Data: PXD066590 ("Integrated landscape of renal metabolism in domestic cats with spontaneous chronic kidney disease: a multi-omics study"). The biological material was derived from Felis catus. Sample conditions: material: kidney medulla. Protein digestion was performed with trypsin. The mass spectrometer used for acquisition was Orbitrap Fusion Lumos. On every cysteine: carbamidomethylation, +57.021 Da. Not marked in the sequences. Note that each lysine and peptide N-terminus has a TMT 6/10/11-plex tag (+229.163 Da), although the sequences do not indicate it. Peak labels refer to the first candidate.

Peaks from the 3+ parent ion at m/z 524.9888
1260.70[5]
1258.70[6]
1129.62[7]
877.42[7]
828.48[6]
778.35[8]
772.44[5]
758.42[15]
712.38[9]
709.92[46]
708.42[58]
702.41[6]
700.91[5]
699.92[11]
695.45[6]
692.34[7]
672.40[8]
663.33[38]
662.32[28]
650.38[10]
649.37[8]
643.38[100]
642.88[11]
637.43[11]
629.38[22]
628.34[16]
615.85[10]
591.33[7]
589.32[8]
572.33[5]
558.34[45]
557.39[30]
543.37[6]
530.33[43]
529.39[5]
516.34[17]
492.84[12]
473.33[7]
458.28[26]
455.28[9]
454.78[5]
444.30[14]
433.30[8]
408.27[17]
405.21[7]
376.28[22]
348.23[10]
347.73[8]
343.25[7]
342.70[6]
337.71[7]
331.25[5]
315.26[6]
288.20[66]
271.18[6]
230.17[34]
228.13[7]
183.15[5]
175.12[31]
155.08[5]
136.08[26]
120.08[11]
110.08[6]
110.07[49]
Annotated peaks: 175.12 (y1 +R), 288.20 (y2 +L), 758.42 (y6), 558.34 (y7²⁺ +K), 615.85 (y8²⁺ +D), 343.25 (b1 +L), 458.28 (b2 +D), 408.27 (b3²⁺ +K), 530.33 (b5²⁺ +PF), 643.38 (b7²⁺ +PE), 699.92 (b8²⁺ +L), 271.18 (y2-NH3), 315.26 (a1), 120.08 (immonium F), 230.17 (tag ion)
Call: LDKPFPELR
Assignment confidence: confident, 99%
PTMs: only the fixed ones | Calculated monoisotopic mass: 1571.9441 Da | Error: +0.3 ppm | Backbone bonds with an ion: 6 of 8 | Species: Felis catus | Order not shown by the fragments: P4-F5, P6-E7